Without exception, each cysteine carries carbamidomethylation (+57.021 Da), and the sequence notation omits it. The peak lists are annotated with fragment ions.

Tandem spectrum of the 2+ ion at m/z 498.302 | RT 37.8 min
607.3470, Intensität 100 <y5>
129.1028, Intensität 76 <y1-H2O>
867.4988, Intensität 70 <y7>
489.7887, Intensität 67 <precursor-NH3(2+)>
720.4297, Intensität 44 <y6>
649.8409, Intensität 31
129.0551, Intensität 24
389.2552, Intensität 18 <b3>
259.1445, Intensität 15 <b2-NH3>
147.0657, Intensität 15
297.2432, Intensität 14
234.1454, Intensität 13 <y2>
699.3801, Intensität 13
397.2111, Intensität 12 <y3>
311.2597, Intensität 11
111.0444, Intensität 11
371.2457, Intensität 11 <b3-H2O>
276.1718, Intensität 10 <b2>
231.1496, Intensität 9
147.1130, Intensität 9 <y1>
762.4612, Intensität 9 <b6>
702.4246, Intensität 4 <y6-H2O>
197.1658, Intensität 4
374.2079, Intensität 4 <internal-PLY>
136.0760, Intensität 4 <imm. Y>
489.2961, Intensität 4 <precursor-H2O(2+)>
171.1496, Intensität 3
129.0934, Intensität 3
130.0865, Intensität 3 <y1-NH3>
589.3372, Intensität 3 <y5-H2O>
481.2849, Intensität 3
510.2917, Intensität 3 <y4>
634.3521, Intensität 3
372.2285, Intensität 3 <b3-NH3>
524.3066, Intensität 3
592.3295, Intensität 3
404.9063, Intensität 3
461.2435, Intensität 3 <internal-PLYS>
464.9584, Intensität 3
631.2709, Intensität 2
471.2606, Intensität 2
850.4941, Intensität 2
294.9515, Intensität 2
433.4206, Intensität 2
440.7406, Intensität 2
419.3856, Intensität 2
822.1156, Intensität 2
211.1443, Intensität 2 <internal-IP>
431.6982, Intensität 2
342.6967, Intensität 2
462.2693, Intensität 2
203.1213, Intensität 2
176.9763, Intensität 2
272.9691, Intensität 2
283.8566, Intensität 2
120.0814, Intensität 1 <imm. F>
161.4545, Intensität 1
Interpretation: KFIPLYSK
Reliability: 0.99
Mods: none
Monoisotopic mass: 994.5852 Da
Matched intensity: 72%
Protein match: Ubiquitin carboxyl-terminal hydrolase 10 (USP10, Q14694)
Protein positions: 444-451
Neutral mass: 994.589 Da

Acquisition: Organism of origin: Homo sapiens. The spectra were recorded with HCD fragmentation.